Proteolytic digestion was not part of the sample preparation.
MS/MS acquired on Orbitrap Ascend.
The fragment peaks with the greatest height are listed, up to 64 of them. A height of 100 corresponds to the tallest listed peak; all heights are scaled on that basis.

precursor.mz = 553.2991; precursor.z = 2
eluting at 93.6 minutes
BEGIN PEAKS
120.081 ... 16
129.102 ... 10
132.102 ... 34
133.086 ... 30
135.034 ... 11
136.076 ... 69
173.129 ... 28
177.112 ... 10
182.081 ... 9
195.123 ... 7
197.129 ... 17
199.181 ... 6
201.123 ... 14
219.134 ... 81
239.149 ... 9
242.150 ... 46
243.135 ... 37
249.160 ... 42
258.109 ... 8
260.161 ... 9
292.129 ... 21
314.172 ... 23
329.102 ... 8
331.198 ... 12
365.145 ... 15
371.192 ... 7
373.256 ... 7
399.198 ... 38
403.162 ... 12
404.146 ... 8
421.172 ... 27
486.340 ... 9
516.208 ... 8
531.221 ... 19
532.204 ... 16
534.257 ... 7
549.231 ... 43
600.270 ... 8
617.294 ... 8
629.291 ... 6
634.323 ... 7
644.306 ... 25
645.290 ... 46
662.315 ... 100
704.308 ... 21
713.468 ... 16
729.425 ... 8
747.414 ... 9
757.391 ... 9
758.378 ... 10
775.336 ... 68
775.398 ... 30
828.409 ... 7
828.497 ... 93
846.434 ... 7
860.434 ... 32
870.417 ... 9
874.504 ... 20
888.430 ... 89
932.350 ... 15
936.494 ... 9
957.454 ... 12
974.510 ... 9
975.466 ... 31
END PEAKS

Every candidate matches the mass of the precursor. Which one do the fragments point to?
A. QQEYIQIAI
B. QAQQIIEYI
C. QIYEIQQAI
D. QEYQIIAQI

Option D. b and y ions that find a matching peak: 4 for A, 2 for B, 6 for C and 9 for D.

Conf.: secure
Interpreted peaks:
y(1)	132.102
imm(Y)	136.076
y(2)-H2O	242.150
y(2)-NH3	243.135
b(2)	258.109
y(2)	260.161
y(3)-NH3	314.172
y(3)	331.198
b(3)-H2O	403.162
b(3)-NH3	404.146
b(3)	421.172
b(4)-H2O	531.221
b(4)-NH3	532.204
internal-EYQI	534.257
b(4)	549.231
a(5)	634.323
b(5)-H2O	644.306
b(5)-NH3	645.290
b(5)	662.315
b(6)-H2O	757.391
b(6)-NH3	758.378
b(6)	775.398
b(7)	846.434